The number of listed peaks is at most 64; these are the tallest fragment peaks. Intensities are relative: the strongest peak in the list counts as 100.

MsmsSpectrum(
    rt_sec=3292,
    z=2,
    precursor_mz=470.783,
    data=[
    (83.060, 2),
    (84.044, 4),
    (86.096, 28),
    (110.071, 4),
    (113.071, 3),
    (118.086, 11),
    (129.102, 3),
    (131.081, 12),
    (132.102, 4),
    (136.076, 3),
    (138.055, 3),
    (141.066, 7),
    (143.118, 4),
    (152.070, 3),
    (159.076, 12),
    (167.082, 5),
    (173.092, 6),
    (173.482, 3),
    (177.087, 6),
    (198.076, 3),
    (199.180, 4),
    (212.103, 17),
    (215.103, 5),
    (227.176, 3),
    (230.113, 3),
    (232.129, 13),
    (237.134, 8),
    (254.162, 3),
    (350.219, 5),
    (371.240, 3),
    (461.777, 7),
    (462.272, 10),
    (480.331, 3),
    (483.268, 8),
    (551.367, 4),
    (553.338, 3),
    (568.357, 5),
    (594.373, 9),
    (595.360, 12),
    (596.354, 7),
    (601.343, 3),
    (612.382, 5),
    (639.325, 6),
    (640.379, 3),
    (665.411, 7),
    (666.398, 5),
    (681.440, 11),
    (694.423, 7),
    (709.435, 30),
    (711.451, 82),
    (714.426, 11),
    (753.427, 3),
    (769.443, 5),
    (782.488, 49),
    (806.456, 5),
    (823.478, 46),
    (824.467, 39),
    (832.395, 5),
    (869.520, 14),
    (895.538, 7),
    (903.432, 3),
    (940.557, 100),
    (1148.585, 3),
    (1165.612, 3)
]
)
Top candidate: ASAPRILNV
How sure: firm
Other candidates: none close
Mods: none
Elemental formula: C41H73N13O12
Backbone bonds with an ion: 7 of 8
Protein: MAP6 domain-containing protein 1 (MAP6D1, Q9H9H5)
Residues: 191-199
Residues whose order the peaks leave open: P4-R5
Peak labels:
86.096,imm(L/I)
118.086,y1
131.081,a2
141.066,b2-H2O
159.076,b2
199.180,int(IL-CO)
212.103,b3-H2O
215.103,y2-NH3
227.176,int(IL)
230.113,b3
232.129,y2
254.162,int(PR)
461.777,precursor-H2O++
462.272,precursor-NH3++
480.331,int(PRIL)
483.268,b5
568.357,a6
594.373,int(PRILN)
596.354,b6
681.440,a7
694.423,y6-NH3
709.435,b7
711.451,y6
782.488,y7
806.456,b8-NH3
823.478,b8
869.520,y8
940.557,precursor

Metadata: Sample from Homo sapiens. The sample: run type: fraction series; strain: SK-N-MC expressing HLA-A*02:01; material: cells; health: Ewing sarcoma; treatment: untreated; extract: HLA class I peptides (bb7.2 immunoprecipitation); fraction: 10. Digestion: none; peptides measured without protease treatment. Spectrometer: Orbitrap Fusion.